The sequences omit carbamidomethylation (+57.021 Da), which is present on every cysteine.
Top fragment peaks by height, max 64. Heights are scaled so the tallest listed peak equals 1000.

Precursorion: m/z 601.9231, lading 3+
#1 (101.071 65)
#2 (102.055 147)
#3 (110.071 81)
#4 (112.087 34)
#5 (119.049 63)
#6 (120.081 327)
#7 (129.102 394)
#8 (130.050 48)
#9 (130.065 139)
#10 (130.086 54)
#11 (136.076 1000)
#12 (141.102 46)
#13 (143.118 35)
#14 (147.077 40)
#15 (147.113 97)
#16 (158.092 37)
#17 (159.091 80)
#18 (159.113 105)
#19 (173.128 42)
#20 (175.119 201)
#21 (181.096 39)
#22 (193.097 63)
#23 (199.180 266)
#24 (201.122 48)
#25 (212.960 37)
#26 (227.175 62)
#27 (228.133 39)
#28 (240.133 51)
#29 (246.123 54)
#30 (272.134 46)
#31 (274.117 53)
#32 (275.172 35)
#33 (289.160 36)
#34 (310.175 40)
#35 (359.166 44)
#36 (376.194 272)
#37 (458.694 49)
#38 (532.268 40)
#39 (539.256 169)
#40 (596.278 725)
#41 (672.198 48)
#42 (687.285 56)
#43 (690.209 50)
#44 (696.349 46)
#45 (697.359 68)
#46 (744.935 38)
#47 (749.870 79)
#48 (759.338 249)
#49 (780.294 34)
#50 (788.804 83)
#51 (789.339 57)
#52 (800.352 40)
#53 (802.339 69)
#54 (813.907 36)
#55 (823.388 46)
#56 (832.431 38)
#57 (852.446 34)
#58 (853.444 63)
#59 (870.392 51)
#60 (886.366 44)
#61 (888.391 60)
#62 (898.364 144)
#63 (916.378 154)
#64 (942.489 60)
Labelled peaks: y1 +R 175.119, y2 +N 289.160, y3 +S 376.194, y4 +Y 539.256, y5 +G 596.278, y6 +Y 759.338, y7 +E 888.391, b2 +LI 227.175, b6 802.339, b7 +N 916.378, y1-NH3 158.092, y2-NH3 272.134, y3-NH3 359.166, y12-H2O 2+ 780.294, b7-H2O 898.364, a2 199.180, internal-IS-CO 173.128, internal-IS 201.122, internal-SW-CO 246.123, internal-SW 274.117, Imm-E 102.055, Imm-R-NH3 112.087, Imm-Y 136.076, Imm-W 159.091
Interpretation: LISWYDNEYGYSNR and an aluminium ion in place of three protons (+23.958 Da), position not fixed by the fragments (confidence 90%)

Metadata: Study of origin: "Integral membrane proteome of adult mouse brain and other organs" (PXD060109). Sample from Mus musculus. Conditions of this sample: genotype: wild type; material: forebrain; extract: integral membrane fraction (carbonate-extracted); time: adult. Digestion was done with trypsin.